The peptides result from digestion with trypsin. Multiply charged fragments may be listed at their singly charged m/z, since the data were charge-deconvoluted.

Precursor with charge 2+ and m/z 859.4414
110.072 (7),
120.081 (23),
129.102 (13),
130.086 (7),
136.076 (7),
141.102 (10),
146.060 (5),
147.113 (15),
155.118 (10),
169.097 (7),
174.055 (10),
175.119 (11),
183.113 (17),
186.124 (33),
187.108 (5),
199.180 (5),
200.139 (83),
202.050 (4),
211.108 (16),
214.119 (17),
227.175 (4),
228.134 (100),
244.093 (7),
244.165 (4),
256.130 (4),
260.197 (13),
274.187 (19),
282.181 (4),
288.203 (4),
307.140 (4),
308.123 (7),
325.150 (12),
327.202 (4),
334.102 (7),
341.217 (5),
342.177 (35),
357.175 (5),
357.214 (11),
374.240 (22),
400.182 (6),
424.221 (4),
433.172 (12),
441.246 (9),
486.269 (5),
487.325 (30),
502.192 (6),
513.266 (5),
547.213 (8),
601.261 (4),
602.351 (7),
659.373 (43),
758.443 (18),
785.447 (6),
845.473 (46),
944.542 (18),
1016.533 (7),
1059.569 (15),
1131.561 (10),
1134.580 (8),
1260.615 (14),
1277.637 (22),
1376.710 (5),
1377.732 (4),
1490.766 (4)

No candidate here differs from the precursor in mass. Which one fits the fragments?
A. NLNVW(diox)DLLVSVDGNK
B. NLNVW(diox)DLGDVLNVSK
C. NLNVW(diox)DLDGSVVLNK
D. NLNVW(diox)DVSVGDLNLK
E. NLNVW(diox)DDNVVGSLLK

Candidate D: NLNVW(diox)DVSVGDLNLK. Matched b and y ions stand at 9 for A, 9 for B, 10 for C, 15 for D and 10 for E.

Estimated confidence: 90%
Peak labels:
  129.102 y1-H2O
  130.086 y1-NH3
  147.113 y1
  169.097 internal VS-H2O
  186.124 internal NV-CO
  187.108 internal VS
  200.139 a2
  211.108 b2-NH3
  214.119 internal NV
  228.134 b2
  260.197 y2
  325.150 b3-NH3
  327.202 internal LNV
  334.102 internal W(diox)D
  341.217 internal LNL
  342.177 b3
  357.214 y3-NH3
  374.240 y3
  400.182 internal GDLN
  424.221 b4-NH3
  433.172 internal VW(diox)D
  441.246 b4
  487.325 y4
  547.213 internal NVW(diox)D
  602.351 y5
  659.373 y6
  758.443 y7
  845.473 y8
  944.542 y9
  1059.569 y10
  1260.615 y11-NH3
  1277.637 y11
  1376.710 y12